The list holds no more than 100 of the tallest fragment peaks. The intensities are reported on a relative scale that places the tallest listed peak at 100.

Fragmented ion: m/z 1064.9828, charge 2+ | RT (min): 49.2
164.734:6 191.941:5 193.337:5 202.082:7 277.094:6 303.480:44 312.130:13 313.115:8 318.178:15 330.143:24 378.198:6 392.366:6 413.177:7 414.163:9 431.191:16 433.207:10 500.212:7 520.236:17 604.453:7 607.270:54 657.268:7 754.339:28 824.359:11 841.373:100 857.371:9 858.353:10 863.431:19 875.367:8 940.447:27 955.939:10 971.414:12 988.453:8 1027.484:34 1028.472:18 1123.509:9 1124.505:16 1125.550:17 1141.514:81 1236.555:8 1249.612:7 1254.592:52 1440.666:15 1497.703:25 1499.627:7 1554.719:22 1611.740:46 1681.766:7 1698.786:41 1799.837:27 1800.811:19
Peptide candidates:
1. NSQTSGGGWINSVSFSSDGNK	99%
Modifications: none; Formula: C88H133N27O35; Theoretical neutral mass: 2127.9457 Da; Precursor mass error: +2.5 ppm; Intensity explained: 80%; Backbone bonds with an ion: 17 of 20; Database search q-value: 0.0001; Order not fixed by the main ion series: N1-S2, G19-K21
Annotation:
202.082  b2
312.130  b3-H2O
313.115  b3-NH3
318.178  y3
330.143  b3
413.177  b4-H2O
414.163  b4-NH3
431.191  b4
433.207  y4
500.212  b5-H2O
520.236  y5
607.270  y6
754.339  y7
841.373  y8
857.371  b9-H2O
858.353  b9-NH3
875.367  b9
940.447  y9
955.939  y19-NH3^2+
971.414  b10-NH3
988.453  b10
1027.484  y10
1123.509  y11-H2O
1124.505  y11-NH3
1141.514  y11
1254.592  y12
1440.666  y13
1497.703  y14
1554.719  y15
1611.740  y16
1681.766  y17-NH3
1698.786  y17
1799.837  y18

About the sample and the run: The sample is from Drosophila melanogaster. Experimental condition: material: cultured cells; medium: Schneider's Drosophila medium; time: 48 h. The proteins had been digested by trypsin. MS instrument: Q Exactive HF | fragmentation: HCD.